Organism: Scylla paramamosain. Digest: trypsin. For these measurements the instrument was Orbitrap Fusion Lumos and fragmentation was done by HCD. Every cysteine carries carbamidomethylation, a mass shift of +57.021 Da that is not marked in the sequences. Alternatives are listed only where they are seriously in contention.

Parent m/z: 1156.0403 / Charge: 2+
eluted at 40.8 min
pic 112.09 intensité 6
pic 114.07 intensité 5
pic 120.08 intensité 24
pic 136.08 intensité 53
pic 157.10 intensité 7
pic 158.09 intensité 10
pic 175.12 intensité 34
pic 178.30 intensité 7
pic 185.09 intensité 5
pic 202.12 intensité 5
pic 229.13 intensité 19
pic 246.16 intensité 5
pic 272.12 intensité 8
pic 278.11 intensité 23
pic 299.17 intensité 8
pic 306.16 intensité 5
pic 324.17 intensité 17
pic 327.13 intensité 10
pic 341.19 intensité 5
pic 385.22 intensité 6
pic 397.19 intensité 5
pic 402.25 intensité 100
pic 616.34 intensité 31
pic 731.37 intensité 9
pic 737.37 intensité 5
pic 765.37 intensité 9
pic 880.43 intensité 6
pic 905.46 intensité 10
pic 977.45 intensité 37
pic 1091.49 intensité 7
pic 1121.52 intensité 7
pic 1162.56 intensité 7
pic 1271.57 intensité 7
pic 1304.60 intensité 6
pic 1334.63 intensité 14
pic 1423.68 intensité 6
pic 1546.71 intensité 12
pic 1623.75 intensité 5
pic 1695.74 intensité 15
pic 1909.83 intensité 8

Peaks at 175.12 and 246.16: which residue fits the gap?
The gap amounts to 71.04; the matching residue is alanine (A) at residue mass 71.04.

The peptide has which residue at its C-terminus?
Residue: arginine (R).

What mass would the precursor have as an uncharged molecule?
2310.066 Da, calculated as (m/z − 1.00728) × 2.

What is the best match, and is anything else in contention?
1. GGYFPSRPDNVNFEDVDGVAR: 99%

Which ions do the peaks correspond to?
402.25 is y4, 136.08 is imm(Y), 977.45 is b9, 175.12 is y1, 616.34 is y6, 120.08 is imm(F), 278.11 is b3, 229.13 is y2-17, 1695.74 is b15, 1334.63 is y12, 1546.71 is y14, 158.09 is y1-17, 327.13 is internal PDN, 731.37 is y7, 765.37 is b7, 272.12 is internal VDG, 1909.83 is b17, 1121.52 is y10, 157.10 is internal GV, 1091.49 is b10, 1304.60 is b12, 112.09 is imm(R-17), 385.22 is y4-17, 246.16 is y2, 185.09 is internal PS, 737.37 is a7, 341.19 is internal PSR